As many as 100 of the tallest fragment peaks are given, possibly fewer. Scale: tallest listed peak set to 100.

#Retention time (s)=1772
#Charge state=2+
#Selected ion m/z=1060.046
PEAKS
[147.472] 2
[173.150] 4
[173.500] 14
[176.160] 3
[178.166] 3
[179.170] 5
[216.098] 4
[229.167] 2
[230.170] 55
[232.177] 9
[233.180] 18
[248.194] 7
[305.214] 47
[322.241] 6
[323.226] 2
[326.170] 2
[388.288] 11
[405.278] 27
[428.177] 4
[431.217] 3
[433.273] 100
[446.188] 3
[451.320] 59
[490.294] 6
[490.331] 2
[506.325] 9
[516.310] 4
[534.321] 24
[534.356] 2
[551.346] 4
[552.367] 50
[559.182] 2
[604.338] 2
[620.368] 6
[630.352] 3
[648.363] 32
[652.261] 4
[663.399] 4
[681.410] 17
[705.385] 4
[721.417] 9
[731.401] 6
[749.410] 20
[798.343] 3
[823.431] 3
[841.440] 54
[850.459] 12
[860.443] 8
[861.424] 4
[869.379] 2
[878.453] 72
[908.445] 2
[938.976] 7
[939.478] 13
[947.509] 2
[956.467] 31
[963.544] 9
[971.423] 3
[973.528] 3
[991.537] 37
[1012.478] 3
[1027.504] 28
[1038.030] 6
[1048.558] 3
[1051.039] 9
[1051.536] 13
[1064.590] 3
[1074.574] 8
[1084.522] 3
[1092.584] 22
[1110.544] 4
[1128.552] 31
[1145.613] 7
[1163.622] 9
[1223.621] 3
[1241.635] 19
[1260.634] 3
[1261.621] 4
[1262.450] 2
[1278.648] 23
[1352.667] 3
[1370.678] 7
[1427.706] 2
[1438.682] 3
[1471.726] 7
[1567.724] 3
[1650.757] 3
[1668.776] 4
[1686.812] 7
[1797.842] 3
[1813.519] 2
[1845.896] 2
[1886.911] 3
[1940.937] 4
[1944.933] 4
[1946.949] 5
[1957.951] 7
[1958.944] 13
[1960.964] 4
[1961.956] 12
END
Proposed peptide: [TMTpro]-QTNTELTADC[Carbamidomethyl]ETK[TMTpro]
Probability: 99%
Modifications: a TMTpro tag on the N-terminus, carbamidomethylation on C10 and a TMTpro tag on K13
Formula: C75[13C]14H149N19[15N]4O33S
Explained intensity: 76%
Bonds covered: 12 of 12
Fragment assignments:
451.320  y1
552.367  y2
681.410  y3
841.440  y4
956.467  y5
1027.504  y6
1128.552  y7
1241.635  y8
1370.678  y9
1471.726  y10
1686.812  y12
433.273  b1
534.321  b2
648.363  b3
749.410  b4
878.453  b5
991.537  b6
1092.584  b7
1163.622  b8
1278.648  b9
1438.682  b10
1567.724  b11
1668.776  b12
534.356  y2-H2O
663.399  y3-H2O
823.431  y4-H2O
1110.544  y7-H2O
1223.621  y8-H2O
1352.667  y9-H2O
516.310  b2-H2O
630.352  b3-H2O
731.401  b4-H2O
860.443  b5-H2O
861.424  b5-NH3
973.528  b6-H2O
1074.574  b7-H2O
1145.613  b8-H2O
1260.634  b9-H2O
1261.621  b9-NH3
1650.757  b12-H2O
405.278  a1
506.325  a2
620.368  a3
721.417  a4
850.459  a5
963.544  a6
1064.590  a7
1051.039  precursor-H2O^2+
1051.536  precursor-NH3^2+
216.098  int TN
446.188  int TNTE
305.214  tag ion

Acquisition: The sample was obtained from Rattus norvegicus. Conditions of this sample: material: whole brain. The protease used was trypsin. Acquisition: HCD on Orbitrap Fusion.